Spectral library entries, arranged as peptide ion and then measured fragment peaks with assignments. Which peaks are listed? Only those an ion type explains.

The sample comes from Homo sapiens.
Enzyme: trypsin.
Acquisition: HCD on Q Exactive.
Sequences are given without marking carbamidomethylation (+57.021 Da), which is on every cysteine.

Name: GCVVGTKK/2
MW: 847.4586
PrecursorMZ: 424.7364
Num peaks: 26
129.102 47 y1-H2O
130.086 9 y1-NH3
147.113 11 y1
171.149 5 int VV-CO
190.064 21 a2
199.144 4 int VV
212.139 7 int TK-H2O
218.059 100 b2
230.150 11 int TK
232.111 7 int CV-CO
257.197 4 y2-H2O
260.106 4 int CV
269.161 8 int GTK-H2O
275.207 15 y2
287.170 6 int GTK
316.210 3 y6(2+)
317.127 30 b3
357.213 6 int VVGT
376.255 6 y3
396.225 12 y7(2+)
415.266 10 y4-H2O
433.276 55 y4
514.334 9 y5-H2O
532.344 91 y5
613.404 7 y6-H2O
631.412 91 y6
Confidence: 99%

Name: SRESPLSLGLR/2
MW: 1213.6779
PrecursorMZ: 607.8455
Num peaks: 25
112.087 11 imm R-NH3
158.092 22 y1-NH3
175.119 100 y1
227.114 61 b2-NH3
244.140 21 b2
271.176 12 y2-NH3
328.197 25 y3-NH3
345.223 10 y3
356.156 19 b3-NH3
373.183 17 b3
458.307 11 y4
460.215 14 b4
545.340 17 y5
555.816 19 y10-NH3(2+)
598.839 53 p-H2O(2+)
670.348 15 b6
755.475 84 y7
757.382 23 b7
842.511 62 y8
870.465 25 b8
927.487 43 b9
953.540 14 y9-H2O
971.549 85 y9
1012.577 41 a10
1040.571 47 b10
Confidence: 99%

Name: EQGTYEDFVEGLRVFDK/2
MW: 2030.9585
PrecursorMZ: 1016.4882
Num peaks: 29
102.055 16 a1
130.086 16 y1-NH3
136.076 30 imm Y
147.113 29 y1
240.098 77 b2-H2O
241.082 16 b2-NH3
258.108 34 b2
262.140 30 y2
293.113 23 int YE
297.119 36 b3-H2O
398.167 71 b4-H2O
408.140 19 int YED
409.208 26 y3
508.277 19 y4
561.230 33 b5-H2O
664.377 39 y5
808.901 15 y13(2+)
834.482 99 y7
887.935 37 y15(2+)
943.456 16 y16-NH3(2+)
963.524 100 y8
1007.480 70 p-H2O(2+)
1007.981 97 p-NH3(2+)
1062.593 62 y9
1209.662 80 y10
1324.689 74 y11
1453.731 60 y12
1616.796 41 y13
1774.864 30 y15
Confidence: 99%

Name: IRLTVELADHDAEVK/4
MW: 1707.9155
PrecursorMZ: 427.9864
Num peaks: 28
102.055 30 imm E
110.071 17 imm H
129.102 42 y1-H2O
130.086 36 y1-NH3
147.112 57 y1
197.128 21 int LT-H2O
215.139 40 int LT
246.181 51 y2
253.093 17 int DH
253.165 27 b2-NH3
270.192 19 b2
349.676 27 y6(2+)
407.190 27 y7(2+)
442.708 46 y8(2+)
446.260 15 y4
453.171 12 int HDAE
456.329 23 a4
466.313 45 b4-H2O
484.323 100 b4
499.251 28 y9(2+)
554.764 35 y10-H2O(2+)
555.396 29 a5
561.286 19 y5
583.391 44 b5
698.345 25 y6
712.432 29 b6
813.370 17 y7
884.408 27 y8
Confidence: 99%